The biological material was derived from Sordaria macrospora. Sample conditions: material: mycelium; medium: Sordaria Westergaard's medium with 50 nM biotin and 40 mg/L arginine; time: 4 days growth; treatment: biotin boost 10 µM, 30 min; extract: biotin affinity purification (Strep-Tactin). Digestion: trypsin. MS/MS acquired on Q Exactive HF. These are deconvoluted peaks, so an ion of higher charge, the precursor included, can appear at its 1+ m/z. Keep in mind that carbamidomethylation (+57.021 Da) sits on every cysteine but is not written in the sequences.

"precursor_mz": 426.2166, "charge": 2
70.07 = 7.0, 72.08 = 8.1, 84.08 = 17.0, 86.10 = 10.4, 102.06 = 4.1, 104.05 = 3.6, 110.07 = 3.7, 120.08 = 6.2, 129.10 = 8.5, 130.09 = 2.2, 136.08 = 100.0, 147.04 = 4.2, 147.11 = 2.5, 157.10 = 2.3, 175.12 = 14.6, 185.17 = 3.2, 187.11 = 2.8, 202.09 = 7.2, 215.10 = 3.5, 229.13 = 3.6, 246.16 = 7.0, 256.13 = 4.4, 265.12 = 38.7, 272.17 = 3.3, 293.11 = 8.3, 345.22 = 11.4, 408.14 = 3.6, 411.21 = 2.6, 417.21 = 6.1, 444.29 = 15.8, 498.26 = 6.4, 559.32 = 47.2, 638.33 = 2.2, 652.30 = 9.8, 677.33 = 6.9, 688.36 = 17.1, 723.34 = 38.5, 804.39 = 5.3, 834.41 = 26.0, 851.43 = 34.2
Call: YEDVVAR, 0.99
Mods: none
Chemical formula: C37H58N10O13
Bonds covered: 6 of 6
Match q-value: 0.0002
From protein: 60S ribosomal protein L16 (SMACR_03924, A0A8S9A469)
Position in protein: 151-157
Protein's organism: Sordaria macrospora
Neutral mass: 850.419 Da
Residues whose order the peaks leave open: none
Peak identities:
- y1, 175.12
- y2, 246.16
- y3, 345.22
- y4, 444.29
- y5, 559.32
- y6, 688.36
- b2, 293.11
- b3, 408.14
- y2-NH3, 229.13
- a2, 265.12
- prec-H2O 2+, 417.21
- prec, 851.43
- internal-DV-CO, 187.11
- internal-DV, 215.10
- Imm-V, 72.08
- Imm-E, 102.06
- Imm-Y, 136.08